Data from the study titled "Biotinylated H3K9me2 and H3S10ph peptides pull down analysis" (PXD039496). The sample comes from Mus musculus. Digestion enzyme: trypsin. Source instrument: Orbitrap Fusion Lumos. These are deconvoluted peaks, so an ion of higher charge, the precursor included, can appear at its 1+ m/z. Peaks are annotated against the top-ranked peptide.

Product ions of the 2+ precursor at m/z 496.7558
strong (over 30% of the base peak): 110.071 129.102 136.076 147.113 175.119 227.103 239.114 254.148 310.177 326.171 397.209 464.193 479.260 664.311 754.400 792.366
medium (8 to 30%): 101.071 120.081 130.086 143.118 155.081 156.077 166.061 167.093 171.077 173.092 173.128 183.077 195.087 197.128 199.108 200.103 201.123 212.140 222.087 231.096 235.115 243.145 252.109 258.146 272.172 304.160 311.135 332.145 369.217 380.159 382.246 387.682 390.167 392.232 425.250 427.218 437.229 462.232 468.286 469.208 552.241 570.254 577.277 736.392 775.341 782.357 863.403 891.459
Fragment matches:
147.113	y1 +K
310.177	y2 +Y
754.400	y6
891.459	y7 +H
239.114	b2 +TH
469.208	b4 +TE
570.254	b5 +T
129.102	y1-18
130.086	y1-17
254.148	y4-17^2
736.392	y6-18
437.229	y7-18^2
552.241	b5-18
332.145	internal TET
110.071	imm(H)
136.076	imm(Y)
Match: THTETLYK
Conf.: 99%
Could also be: none
Modified residues: none
Molecular formula: C44H69N11O15
Calculated monoisotopic mass: 991.4975 Da
Error: -0.4 ppm
Bonds covered: 6 of 7
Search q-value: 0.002
From protein: Transcription termination factor 1 (Ttf1, Q62187)
Residues: 10-17
Organism: Mus musculus